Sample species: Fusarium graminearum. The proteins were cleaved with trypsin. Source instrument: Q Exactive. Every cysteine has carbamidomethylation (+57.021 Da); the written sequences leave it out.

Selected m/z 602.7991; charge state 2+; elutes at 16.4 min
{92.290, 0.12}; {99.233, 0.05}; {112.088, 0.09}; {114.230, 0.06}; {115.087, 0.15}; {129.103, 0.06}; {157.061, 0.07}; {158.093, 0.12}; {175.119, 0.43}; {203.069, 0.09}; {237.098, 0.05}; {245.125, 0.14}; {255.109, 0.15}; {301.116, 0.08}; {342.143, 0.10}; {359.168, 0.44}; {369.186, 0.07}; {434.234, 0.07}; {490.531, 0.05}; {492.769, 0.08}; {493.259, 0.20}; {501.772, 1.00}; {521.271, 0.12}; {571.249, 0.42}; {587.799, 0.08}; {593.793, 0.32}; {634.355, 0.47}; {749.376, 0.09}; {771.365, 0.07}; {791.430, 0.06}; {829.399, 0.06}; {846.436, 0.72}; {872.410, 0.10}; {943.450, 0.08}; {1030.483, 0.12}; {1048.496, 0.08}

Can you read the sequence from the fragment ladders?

Precursor m/z 602.7991, charge 2+, neutral mass 1203.584 Da.

y series, read from the C-terminus, beginning at water plus a proton (19.018):
y1 175.119: +156.101 = R
y ion 434.234: +259.115 = possibly C(+57.02) + V, or M + Q
y ion 521.271: +87.037 = S
y ion 634.355: +113.084 = L/I
y ion 749.376: +115.021 = D
y ion 846.436: +97.060 = P
Taking the last y ion from MH+ leaves 358.15 = an unassigned stretch

Beginning at a proton (1.007), read the b ions from the N-terminus:
b2 203.069: +202.062 = possibly A + M, or D + S
b3 359.168: +156.099 = R
b5 571.249: +212.081 = possibly D + P
b7 771.365: +200.116 = possibly L/I + S, or T + V
b8 872.410: +101.045 = T
b9 943.450: +71.040 = A
b10 1030.483: +87.033 = S
Subtracting water and the last b ion from MH+: 156.10 = R

Reading, N- to C-terminus: (202.062 Da)RPDLSTASR (unresolved stretches are given as masses). Any L could be I.

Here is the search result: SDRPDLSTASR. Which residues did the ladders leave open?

202.062 = SD (calculated 202.059)
Calculated mass 1203.584 Da; observed 1203.584 Da.

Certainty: near certain, 99%
Labelled peaks:
- 112.088: imm R-NH3
- 158.093: y1-NH3
- 175.119: y1
- 203.069: b2
- 245.125: y2-NH3
- 342.143: b3-NH3
- 359.168: b3
- 369.186: internal DRP
- 434.234: y4
- 492.769: y9-H2O++
- 493.259: y9-NH3++
- 501.772: y9++
- 521.271: y5
- 571.249: b5
- 593.793: parent-H2O++
- 634.355: y6
- 749.376: y7
- 771.365: b7
- 829.399: y8-NH3
- 846.436: y8
- 872.410: b8
- 943.450: b9
- 1030.483: b10